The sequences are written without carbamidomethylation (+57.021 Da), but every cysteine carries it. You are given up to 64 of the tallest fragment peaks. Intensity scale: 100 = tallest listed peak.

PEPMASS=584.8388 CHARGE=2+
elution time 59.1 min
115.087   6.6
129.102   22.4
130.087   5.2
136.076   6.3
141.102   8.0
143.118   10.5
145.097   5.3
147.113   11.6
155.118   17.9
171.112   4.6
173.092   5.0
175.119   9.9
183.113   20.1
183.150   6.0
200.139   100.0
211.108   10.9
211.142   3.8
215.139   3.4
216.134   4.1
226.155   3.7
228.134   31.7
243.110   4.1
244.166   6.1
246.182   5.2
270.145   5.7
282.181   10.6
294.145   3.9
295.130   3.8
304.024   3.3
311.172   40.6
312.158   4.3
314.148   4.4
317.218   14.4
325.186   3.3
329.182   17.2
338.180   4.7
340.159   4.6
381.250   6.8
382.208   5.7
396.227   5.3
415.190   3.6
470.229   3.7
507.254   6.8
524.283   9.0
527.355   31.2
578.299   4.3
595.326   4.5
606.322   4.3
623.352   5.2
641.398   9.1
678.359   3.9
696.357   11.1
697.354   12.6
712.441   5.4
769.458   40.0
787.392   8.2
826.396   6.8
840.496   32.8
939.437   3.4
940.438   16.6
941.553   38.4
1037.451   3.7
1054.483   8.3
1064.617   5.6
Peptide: NITAGANPIAVK (confidence 99%)
Modifications: none | Elemental formula: C51H89N15O16 | Calculated mass: 1167.6612 Da | Bonds covered: 9 of 11 | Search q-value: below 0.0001 | Source protein: Chaperonin GroEL (groEL, A0AAI8QI73) | Residues: 105-116 | Species: Helicobacter cinaedi
Fragment matches: 147.113 -> y1, 246.182 -> y2, 317.218 -> y3, 527.355 -> y5, 641.398 -> y6, 712.441 -> y7, 769.458 -> y8, 840.496 -> y9, 228.134 -> b2, 329.182 -> b3, 129.102 -> y1-18, 130.087 -> y1-17, 211.108 -> b2-17, 311.172 -> b3-18, 312.158 -> b3-17, 382.208 -> b4-18, 200.139 -> a2, 143.118 -> int. AV-28, 145.097 -> int. TA-28, 171.112 -> int. AV, 173.092 -> int. TA, 183.150 -> int. PI-28, 211.142 -> int. PI, 215.139 -> int. IT, 243.110 -> int. GAN, 282.181 -> int. PIA, 314.148 -> int. AGAN, 325.186 -> int. NPI, 340.159 -> int. GANP, 381.250 -> int. PIAV, 396.227 -> int. ANPI

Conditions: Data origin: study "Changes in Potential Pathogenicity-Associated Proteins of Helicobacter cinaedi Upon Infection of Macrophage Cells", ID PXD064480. This sample is of Helicobacter cinaedi CCUG 18818 = ATCC BAA-847 origin. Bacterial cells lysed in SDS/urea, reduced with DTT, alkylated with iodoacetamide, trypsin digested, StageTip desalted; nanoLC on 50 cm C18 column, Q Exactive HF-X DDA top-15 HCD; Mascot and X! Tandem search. Sample details: strain: ATCC BAA-847. Protease used: trypsin.